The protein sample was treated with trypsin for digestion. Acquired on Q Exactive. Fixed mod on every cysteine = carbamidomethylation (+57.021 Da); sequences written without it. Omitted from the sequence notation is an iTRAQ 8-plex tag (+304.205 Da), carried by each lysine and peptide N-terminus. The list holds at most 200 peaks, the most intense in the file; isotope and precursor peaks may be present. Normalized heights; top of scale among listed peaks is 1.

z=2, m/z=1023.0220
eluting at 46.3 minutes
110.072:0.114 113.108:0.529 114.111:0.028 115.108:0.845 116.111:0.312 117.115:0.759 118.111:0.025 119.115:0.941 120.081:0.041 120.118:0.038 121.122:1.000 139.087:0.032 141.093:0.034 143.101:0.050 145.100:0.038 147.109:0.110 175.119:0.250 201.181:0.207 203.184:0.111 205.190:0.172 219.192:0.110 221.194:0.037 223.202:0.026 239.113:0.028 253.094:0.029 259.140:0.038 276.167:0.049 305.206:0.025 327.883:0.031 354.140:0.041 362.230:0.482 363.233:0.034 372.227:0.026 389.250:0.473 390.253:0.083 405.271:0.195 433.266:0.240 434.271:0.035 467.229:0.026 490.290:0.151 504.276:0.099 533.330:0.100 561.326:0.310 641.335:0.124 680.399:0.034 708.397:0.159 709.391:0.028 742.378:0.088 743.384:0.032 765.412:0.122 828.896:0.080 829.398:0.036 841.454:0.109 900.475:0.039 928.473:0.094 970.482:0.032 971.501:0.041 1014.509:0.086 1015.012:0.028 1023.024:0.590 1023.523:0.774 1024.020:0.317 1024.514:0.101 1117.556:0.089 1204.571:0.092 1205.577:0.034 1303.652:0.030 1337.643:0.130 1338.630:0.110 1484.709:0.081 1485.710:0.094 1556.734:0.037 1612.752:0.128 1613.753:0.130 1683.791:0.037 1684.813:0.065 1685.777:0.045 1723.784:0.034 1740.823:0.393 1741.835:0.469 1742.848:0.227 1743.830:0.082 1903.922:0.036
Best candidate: GAGAFGYFEVTHDITR
Estimated probability: 99%
Elemental formula: C86[13C]7H137N24[15N]O27 | Calculated mass: 2044.0321 Da | Precursor error: -1.3 ppm | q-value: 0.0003 | Neutral mass: 2044.029 Da
Assigned peaks:
ion	m/z
immonium H	110.072
reporter ion	113.108
reporter ion	114.111
reporter ion	115.108
reporter ion	116.111
reporter ion	117.115
reporter ion	118.111
reporter ion	119.115
reporter ion	120.118
reporter ion	121.122
y1	175.119
int TH	239.113
int HD	253.094
y2-NH3	259.140
y2	276.167
int THD	354.140
b1	362.230
b1 13C	363.233
y3-NH3	372.227
y3	389.250
y3 13C	390.253
a2	405.271
b2	433.266
b2 13C	434.271
b3	490.290
y4	504.276
a4	533.330
b4	561.326
y5	641.335
a5	680.399
b5	708.397
y6	742.378
y6 13C	743.384
b6	765.412
b13^2	828.896
b13^2 13C	829.398
y7	841.454
b7	928.473
y8	970.482
precursor-NH3^2	1014.509
precursor-NH3^2 13C	1015.012
y9	1117.556
b9	1204.571
b9 13C	1205.577
b10	1303.652
y11	1337.643
y12	1484.709
y12 13C	1485.710
y14	1612.752
y14 13C	1613.753
y15	1683.791